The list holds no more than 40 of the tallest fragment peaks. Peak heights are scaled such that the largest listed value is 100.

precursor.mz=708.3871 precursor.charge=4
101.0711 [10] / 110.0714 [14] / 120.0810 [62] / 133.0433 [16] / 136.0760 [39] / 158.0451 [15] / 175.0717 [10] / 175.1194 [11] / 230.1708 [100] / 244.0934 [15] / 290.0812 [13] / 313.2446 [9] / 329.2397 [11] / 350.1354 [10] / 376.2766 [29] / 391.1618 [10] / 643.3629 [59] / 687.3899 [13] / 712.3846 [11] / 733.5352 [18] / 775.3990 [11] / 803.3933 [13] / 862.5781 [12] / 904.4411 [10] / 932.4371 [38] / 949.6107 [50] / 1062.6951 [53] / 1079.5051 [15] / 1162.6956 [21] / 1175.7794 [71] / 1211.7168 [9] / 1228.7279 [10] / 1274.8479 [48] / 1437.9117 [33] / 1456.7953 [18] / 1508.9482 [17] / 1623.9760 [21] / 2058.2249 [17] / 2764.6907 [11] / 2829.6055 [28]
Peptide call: [TMT6plex]-GQK[Succinyl]C[Carbamidomethyl]EFQDAYVLLSEK[TMT6plex]K[TMT6plex]
Assignment confidence: high, 90%
Chemical formula: C118[13C]12H207N26[15N]3O38S
Calculated monoisotopic mass: 2829.5191 Da
Matched intensity: 79%
From protein: 60 kDa heat shock protein, mitochondrial (HSPD1, P10809)
Species: Homo sapiens
Stretches of unproven order: G1-K3
Identified fragments: {"Q immonium": 101.0711, "F immonium": 120.0810, "C(cam) immonium": 133.0433, "Y immonium": 136.0760, "intact tag": 230.1708, "int QD": 244.0934, "int C[Carbamidomethyl]E": 290.0812, "int DAY": 350.1354, "y1": 376.2766, "int FQD": 391.1618, "b3": 643.3629, "y2": 733.5352, "a4": 775.3990, "b4": 803.3933, "y3": 862.5781, "a5": 904.4411, "b5": 932.4371, "y4": 949.6107, "y5": 1062.6951, "b6": 1079.5051, "y6": 1175.7794, "y7": 1274.8479, "y8": 1437.9117, "y9": 1508.9482, "y10": 1623.9760}

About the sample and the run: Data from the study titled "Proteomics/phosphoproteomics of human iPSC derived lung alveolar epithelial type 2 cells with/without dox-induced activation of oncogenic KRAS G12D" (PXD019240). Biological source: Homo sapiens. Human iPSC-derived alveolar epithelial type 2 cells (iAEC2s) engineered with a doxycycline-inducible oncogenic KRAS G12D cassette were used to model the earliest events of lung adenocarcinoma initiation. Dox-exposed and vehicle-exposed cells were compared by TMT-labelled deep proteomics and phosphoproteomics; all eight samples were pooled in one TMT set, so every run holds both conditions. Sample conditions: strain: iPSC line with NKX2-1 GFP and SFTPC tdTomato reporters; material: iPSC-derived alveolar epithelial type 2 cells; genotype: doxycycline-inducible KRAS G12D in AAVS1; extract: whole proteome; tmt mix: doxycycline vs vehicle. Enzyme: trypsin. The spectra were recorded on Q Exactive HF-X. These are deconvoluted peaks, so an ion of higher charge, the precursor included, can appear at its 1+ m/z.